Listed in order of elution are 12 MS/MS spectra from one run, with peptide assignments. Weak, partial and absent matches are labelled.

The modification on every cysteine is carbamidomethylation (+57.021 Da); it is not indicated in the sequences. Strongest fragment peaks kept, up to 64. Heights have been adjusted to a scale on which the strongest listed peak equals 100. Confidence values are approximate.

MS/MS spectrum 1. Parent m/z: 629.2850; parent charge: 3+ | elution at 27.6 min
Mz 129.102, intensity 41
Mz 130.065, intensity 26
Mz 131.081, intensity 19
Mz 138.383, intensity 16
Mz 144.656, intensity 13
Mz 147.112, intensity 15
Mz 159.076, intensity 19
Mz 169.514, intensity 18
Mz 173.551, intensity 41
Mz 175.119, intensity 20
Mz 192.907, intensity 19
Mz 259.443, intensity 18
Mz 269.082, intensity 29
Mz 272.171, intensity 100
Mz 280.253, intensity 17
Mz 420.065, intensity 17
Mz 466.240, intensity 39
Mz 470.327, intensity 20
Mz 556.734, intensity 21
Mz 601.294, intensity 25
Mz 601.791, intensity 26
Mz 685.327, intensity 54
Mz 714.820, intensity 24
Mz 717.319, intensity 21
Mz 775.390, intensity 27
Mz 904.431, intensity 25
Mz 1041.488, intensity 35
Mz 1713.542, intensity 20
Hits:
1) ASNNACNIHEWHGTFK 90%
Theoretical neutral mass: 1884.8326 Da
Residues the ladder does not order: A1-S2, N3-A5, C6-I8, W11-F15
Annotated peaks: 129.102 (y1-H2O), 131.081 (a2), 147.112 (y1), 159.076 (b2), 714.820 (y11 2+), 775.390 (y6), 904.431 (y7), 1041.488 (y8)

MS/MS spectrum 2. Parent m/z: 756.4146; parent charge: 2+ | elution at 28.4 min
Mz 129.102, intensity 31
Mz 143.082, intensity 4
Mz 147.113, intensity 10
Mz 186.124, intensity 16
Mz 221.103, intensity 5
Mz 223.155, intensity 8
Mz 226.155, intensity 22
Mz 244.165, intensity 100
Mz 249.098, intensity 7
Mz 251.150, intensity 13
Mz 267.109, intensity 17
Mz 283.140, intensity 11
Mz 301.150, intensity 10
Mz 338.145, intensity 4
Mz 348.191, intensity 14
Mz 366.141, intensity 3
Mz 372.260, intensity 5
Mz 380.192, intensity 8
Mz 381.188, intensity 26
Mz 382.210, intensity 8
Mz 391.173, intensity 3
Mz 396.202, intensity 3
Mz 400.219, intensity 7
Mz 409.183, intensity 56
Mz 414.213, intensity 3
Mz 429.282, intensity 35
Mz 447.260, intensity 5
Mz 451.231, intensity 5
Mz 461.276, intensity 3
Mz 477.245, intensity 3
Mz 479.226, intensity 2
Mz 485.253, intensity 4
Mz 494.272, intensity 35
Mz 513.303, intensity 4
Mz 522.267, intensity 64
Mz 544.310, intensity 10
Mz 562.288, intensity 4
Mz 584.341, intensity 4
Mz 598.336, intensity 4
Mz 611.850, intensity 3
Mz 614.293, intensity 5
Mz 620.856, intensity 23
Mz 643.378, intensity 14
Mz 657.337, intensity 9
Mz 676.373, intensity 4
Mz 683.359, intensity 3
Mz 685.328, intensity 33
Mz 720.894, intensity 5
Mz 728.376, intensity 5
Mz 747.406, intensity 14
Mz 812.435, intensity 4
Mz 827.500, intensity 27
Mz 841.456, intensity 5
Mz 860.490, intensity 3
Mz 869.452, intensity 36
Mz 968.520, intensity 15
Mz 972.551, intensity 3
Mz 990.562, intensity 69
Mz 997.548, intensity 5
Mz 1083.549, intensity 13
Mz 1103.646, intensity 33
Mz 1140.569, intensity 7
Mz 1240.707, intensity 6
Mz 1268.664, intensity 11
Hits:
1) AAEHLYAIVDGKPK 99%
Theoretical neutral mass: 1510.8144 Da
Residues the ladder does not order: A7-I8
Annotated peaks: 129.102 (y1-H2O), 143.082 (b2), 147.113 (y1), 186.124 (internal GK), 223.155 (internal HL-CO), 226.155 (y2-H2O), 244.165 (y2), 249.098 (internal EH-H2O), 251.150 (internal HL), 267.109 (internal EH), 301.150 (internal DGK), 338.145 (internal AEH), 348.191 (internal LYA), 372.260 (y3), 380.192 (internal EHL), 381.188 (a4), 391.173 (b4-H2O), 400.219 (internal VDGK), 409.183 (b4), 414.213 (internal HLY), 429.282 (y4), 447.260 (internal YAIV), 451.231 (internal AEHL), 461.276 (internal LYAI), 485.253 (internal HLYA), 494.272 (a5), 522.267 (b5), 544.310 (y5), 611.850 (y11-H2O 2+), 620.856 (y11 2+), 643.378 (y6), 657.337 (a6), 676.373 (y12-H2O 2+), 683.359 (b13 2+), 685.328 (b6), 720.894 (y13 2+), 747.406 (precursor-H2O 2+), 827.500 (y8), 841.456 (a8), 869.452 (b8), 968.520 (b9), 972.551 (y9-H2O), 990.562 (y9), 1083.549 (b10), 1103.646 (y10), 1140.569 (b11), 1240.707 (y11), 1268.664 (b12)

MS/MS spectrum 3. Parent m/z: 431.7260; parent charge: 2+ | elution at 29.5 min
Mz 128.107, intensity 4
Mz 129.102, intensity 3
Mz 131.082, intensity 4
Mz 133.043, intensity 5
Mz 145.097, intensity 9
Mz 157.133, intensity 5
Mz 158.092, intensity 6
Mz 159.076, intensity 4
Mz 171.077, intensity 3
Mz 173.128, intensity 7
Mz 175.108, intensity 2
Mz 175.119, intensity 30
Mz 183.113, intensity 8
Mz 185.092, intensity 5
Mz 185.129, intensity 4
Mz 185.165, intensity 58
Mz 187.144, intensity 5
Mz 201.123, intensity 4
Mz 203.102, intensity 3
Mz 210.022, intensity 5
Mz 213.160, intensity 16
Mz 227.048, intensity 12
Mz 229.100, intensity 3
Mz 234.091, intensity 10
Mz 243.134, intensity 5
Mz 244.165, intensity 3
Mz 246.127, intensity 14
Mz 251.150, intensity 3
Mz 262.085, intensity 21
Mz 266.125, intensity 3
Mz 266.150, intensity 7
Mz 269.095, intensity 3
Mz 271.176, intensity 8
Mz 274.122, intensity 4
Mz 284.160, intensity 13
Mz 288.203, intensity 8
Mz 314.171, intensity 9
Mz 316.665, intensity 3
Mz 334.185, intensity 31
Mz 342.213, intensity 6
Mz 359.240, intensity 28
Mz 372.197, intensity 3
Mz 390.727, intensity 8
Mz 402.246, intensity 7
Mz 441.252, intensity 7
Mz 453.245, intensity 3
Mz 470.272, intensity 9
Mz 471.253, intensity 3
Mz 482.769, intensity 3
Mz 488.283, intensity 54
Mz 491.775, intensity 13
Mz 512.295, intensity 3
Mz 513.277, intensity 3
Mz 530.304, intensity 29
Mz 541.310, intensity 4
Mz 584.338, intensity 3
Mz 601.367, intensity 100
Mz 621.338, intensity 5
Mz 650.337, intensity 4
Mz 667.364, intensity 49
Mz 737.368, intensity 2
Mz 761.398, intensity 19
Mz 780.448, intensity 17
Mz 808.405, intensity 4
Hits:
1) TCLEALR 98%
Theoretical neutral mass: 861.4378 Da
Residues the ladder does not order: none
Annotated peaks: 133.043 (Imm-C(cam)), 157.133 (internal AL-CO), 158.092 (y1-NH3), 175.119 (y1), 185.129 (internal AL), 234.091 (a2), 243.134 (internal LE), 246.127 (internal CL-CO), 262.085 (b2), 271.176 (y2-NH3), 274.122 (internal CL), 288.203 (y2), 314.171 (internal LEA), 342.213 (y3-NH3), 359.240 (y3), 372.197 (y6-H2O 2+), 470.272 (y4-H2O), 471.253 (y4-NH3), 488.283 (y4), 584.338 (y5-NH3), 601.367 (y5), 761.398 (y6)
Another precursor seems to contribute: VLVTTLHQNLR/3 at m/z 431.93, with 213.160 (b2), 402.246 (y3), 530.304 (y4), 667.364 (y5), 780.448 (y6)

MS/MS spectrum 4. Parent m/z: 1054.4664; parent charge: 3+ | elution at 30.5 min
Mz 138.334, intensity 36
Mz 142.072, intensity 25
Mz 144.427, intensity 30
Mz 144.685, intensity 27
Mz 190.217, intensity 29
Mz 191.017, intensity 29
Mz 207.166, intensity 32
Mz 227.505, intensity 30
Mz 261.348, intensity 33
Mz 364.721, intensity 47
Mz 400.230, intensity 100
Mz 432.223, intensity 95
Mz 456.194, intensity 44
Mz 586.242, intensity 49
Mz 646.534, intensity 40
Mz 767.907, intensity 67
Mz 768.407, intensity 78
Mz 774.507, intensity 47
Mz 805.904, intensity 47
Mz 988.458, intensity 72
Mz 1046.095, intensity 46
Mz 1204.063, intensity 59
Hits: none found

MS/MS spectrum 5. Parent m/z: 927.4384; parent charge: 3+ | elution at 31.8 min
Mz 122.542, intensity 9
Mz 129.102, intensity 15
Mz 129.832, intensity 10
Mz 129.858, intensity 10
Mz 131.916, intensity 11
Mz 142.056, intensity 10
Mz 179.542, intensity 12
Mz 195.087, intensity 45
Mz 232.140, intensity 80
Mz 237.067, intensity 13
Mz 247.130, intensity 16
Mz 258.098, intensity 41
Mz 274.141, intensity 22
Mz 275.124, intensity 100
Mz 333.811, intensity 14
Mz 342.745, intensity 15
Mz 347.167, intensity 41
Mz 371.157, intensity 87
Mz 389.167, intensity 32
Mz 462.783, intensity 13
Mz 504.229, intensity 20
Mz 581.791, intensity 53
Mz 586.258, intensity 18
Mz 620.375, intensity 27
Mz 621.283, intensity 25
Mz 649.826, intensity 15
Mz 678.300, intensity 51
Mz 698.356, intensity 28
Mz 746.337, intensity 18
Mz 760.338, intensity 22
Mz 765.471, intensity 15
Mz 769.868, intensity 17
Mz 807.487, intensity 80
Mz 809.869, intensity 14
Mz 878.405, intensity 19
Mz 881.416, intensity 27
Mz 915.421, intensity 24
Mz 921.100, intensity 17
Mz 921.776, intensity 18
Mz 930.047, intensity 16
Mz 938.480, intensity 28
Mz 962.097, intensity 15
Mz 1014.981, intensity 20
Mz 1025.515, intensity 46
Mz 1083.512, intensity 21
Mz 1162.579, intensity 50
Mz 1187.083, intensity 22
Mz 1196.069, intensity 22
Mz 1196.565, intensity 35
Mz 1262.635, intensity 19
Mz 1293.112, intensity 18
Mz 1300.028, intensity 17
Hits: unidentified

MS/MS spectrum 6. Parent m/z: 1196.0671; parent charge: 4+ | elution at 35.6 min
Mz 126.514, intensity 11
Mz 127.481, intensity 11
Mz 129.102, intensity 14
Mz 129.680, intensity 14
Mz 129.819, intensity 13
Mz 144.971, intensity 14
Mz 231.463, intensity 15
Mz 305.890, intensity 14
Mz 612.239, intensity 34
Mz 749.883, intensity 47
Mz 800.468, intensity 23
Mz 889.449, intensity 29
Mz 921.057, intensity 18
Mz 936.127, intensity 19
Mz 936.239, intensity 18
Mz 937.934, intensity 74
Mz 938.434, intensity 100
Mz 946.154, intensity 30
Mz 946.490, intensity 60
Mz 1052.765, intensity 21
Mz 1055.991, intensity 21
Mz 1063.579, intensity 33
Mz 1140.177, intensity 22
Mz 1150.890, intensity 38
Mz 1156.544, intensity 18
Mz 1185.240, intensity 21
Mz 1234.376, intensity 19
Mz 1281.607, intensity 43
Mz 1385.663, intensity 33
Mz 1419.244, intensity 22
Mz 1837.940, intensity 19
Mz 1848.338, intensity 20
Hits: unknown

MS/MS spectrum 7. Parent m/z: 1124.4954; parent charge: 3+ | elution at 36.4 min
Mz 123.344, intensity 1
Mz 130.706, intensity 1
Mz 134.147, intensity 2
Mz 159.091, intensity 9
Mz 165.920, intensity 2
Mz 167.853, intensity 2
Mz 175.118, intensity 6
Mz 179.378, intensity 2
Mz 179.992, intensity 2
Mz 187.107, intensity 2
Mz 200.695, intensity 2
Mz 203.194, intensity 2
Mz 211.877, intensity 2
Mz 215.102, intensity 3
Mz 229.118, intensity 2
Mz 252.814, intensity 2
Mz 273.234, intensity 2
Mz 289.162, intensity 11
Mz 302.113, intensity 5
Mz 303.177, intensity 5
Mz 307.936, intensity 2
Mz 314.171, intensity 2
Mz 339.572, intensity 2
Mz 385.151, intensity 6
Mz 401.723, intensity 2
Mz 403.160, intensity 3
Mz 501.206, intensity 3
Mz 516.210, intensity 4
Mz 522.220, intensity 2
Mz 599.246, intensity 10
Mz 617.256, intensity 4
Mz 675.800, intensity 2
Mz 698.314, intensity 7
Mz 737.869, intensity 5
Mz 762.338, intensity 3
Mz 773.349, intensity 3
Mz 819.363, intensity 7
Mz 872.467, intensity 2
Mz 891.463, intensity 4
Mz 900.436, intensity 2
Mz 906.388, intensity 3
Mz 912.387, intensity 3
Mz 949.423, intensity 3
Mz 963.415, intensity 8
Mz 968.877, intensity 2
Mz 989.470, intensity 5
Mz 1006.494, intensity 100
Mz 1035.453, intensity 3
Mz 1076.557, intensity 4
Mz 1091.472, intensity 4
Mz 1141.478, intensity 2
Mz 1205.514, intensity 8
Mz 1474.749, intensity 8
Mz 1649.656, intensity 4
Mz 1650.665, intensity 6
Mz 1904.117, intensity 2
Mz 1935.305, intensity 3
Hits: unknown

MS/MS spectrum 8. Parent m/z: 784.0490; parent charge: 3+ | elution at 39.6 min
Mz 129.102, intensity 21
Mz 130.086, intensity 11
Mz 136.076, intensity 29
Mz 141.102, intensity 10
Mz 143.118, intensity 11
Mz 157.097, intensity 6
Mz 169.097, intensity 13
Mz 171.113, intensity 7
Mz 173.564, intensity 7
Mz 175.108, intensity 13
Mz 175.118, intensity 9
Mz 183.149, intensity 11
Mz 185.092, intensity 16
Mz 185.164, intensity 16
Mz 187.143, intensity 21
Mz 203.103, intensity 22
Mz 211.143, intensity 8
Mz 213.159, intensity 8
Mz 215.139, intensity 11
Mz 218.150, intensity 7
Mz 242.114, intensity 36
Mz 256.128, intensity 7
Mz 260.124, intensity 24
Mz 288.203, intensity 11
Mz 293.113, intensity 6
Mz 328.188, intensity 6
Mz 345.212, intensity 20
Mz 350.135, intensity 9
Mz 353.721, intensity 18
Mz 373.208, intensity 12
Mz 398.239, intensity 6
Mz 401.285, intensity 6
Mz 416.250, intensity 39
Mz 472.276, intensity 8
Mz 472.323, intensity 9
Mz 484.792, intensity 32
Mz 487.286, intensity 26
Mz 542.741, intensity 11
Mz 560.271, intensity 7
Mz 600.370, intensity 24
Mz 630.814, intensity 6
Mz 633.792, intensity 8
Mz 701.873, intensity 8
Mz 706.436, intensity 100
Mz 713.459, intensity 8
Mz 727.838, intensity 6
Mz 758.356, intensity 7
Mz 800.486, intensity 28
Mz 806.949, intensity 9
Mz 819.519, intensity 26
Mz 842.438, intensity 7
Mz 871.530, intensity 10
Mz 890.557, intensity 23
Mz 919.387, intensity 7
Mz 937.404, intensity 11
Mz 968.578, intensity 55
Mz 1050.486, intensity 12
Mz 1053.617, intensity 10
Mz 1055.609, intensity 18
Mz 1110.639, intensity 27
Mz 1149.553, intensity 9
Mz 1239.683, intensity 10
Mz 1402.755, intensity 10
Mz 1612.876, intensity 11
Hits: unidentified

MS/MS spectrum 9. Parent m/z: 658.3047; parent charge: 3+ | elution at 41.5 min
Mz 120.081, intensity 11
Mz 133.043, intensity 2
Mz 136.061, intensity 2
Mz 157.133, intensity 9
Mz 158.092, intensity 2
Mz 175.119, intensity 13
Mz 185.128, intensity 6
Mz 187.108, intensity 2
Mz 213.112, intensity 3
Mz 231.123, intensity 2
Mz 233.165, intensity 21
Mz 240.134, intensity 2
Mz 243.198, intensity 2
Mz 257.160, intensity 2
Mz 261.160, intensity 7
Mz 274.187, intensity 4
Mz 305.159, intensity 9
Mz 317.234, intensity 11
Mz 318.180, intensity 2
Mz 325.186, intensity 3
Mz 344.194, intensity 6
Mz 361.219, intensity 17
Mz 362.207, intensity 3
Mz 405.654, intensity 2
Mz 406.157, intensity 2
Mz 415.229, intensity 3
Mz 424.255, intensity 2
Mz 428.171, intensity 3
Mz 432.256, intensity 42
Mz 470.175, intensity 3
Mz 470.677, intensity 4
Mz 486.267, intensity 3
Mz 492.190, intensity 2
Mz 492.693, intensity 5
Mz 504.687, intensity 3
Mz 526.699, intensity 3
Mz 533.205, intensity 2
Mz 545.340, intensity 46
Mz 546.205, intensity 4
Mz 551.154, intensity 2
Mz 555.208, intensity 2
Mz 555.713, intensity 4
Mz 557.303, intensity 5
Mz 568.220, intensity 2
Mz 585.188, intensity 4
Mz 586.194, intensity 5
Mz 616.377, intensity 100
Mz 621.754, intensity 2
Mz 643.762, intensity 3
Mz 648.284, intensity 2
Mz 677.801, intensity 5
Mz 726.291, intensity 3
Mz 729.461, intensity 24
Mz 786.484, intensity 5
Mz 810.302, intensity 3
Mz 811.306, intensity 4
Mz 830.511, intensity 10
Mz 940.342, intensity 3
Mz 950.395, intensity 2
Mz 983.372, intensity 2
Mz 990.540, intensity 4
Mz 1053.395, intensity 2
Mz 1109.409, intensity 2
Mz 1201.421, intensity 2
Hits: no peptide assigned

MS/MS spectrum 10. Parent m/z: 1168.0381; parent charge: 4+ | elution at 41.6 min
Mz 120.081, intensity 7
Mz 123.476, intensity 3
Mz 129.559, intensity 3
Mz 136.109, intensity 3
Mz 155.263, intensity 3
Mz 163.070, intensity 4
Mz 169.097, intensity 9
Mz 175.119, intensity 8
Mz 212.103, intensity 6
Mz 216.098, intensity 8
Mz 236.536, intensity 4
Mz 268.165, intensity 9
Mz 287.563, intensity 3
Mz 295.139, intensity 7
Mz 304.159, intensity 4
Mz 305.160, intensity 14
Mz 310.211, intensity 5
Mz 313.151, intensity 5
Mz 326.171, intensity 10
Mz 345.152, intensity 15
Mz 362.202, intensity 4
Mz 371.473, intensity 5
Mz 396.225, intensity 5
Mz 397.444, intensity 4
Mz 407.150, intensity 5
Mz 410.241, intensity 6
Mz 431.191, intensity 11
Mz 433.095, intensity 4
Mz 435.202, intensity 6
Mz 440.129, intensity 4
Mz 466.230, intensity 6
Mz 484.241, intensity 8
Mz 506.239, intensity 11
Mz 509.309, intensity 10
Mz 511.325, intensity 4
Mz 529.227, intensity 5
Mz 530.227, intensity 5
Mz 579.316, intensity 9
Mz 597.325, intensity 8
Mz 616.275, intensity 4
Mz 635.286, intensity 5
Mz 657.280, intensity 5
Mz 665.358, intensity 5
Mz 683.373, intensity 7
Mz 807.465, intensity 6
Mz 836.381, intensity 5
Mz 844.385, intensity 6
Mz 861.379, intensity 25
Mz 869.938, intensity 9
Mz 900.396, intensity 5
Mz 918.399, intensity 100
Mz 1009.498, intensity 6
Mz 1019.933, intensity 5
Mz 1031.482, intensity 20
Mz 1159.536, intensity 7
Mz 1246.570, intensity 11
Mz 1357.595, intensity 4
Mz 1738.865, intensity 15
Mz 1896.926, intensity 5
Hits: no reliable match

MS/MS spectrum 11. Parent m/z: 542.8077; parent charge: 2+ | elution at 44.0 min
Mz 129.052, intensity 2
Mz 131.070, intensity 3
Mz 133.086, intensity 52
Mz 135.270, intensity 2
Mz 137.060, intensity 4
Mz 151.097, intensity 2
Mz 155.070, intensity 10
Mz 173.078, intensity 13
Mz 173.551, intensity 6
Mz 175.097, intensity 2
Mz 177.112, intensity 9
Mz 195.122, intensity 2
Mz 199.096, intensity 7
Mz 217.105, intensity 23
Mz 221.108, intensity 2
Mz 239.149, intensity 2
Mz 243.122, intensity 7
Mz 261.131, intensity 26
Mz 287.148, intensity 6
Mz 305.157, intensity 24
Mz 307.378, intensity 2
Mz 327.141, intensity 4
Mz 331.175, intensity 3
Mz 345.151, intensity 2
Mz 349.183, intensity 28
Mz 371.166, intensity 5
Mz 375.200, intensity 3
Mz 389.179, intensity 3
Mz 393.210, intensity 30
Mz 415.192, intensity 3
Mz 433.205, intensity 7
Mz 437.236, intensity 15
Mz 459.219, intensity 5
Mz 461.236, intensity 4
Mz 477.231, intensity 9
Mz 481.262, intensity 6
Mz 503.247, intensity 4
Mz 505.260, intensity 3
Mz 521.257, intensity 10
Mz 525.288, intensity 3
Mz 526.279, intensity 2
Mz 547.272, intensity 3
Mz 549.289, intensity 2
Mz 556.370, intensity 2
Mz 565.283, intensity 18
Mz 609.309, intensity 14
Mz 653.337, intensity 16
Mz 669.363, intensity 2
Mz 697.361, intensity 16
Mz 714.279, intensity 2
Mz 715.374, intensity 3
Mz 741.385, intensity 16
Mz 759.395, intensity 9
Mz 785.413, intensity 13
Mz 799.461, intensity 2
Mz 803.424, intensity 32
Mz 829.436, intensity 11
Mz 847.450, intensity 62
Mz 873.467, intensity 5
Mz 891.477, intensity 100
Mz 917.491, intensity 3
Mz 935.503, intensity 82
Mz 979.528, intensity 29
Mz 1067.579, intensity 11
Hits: no confident match

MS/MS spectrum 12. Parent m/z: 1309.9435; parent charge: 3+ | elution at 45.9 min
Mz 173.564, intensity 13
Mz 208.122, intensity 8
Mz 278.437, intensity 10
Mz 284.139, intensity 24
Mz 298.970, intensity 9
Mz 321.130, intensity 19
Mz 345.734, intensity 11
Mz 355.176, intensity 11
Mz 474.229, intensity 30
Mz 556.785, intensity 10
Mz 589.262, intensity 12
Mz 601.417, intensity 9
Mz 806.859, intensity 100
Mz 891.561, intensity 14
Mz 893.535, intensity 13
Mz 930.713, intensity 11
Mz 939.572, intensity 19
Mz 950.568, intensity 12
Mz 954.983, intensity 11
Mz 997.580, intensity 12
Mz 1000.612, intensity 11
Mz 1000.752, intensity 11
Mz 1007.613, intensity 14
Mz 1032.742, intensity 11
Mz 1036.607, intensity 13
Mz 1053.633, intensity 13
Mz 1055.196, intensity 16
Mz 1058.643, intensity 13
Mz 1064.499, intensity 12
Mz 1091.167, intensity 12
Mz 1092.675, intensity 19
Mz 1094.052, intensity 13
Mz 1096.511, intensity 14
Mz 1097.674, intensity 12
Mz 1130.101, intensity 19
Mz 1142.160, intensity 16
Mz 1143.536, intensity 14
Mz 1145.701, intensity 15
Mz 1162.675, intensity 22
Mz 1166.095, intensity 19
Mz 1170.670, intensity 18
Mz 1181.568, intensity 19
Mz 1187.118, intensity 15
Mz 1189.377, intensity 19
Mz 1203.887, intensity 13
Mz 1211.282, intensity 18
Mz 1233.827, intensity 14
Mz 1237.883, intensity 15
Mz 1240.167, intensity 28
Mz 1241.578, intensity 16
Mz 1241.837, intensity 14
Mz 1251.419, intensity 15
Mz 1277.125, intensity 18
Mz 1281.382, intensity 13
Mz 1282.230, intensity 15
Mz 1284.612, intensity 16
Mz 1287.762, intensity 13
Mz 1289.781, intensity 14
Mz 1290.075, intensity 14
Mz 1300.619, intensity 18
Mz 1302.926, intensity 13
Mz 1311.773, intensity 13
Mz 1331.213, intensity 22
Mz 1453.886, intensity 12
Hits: unknown

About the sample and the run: Protein digestion was performed with trypsin. What were the spectra measured on? Orbitrap Fusion.